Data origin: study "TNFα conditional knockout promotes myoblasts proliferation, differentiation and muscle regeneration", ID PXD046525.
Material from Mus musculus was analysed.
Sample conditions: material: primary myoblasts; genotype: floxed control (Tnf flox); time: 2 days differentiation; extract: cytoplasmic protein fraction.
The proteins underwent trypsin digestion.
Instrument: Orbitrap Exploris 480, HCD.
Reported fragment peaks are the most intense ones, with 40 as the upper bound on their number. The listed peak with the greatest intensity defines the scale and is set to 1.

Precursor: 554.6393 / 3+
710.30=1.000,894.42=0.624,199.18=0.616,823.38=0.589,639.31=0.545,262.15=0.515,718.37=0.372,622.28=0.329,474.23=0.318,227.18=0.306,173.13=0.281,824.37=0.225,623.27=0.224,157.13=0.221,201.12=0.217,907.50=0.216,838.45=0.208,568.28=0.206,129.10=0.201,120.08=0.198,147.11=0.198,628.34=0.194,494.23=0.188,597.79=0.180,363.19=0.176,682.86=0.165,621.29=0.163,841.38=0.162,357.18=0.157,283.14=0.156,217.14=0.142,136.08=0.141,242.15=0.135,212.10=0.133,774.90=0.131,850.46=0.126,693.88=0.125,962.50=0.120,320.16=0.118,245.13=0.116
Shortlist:
  LLAGLADGLGHAVPN[Deamidated]SR, probability 0.85
  anything else, probability 0.15
Theoretical neutral mass: 1660.8897 Da
Intensity explained: 25%
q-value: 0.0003
Measured neutral mass: 1660.896 Da
Order taken from the database: A3-L5, A6-V13, P14-N15, S16-R17
Fragment matches: 262.15 y2, 474.23 y4, 597.79 y12(2+), 718.37 y15(2+), 227.18 b2, 199.18 a2, 242.15 LAG internal, 357.18 GLAD internal